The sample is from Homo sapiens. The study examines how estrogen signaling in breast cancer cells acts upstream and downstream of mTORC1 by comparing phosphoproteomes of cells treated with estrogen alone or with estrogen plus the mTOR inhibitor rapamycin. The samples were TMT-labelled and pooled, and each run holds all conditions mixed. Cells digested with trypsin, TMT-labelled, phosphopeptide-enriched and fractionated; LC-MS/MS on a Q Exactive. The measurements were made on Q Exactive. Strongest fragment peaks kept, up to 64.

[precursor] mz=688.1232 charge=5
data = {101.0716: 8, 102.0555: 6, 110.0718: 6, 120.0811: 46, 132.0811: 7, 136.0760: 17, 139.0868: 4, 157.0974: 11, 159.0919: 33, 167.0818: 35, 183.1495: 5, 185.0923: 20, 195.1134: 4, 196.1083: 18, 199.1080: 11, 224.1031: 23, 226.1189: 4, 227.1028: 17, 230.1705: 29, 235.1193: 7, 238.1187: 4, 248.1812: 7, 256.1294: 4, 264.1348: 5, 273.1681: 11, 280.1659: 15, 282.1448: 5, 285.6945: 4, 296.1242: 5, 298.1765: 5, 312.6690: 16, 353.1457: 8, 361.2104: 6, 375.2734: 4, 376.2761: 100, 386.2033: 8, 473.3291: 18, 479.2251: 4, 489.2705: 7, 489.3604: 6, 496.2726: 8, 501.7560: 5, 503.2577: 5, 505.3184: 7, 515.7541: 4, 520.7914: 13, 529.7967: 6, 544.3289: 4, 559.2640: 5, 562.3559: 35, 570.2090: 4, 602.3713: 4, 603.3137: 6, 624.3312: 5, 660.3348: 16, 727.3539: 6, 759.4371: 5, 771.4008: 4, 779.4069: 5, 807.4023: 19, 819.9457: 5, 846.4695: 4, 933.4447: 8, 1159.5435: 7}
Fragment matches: none
What it could be: not identified
Precursor neutral mass: 3435.580 Da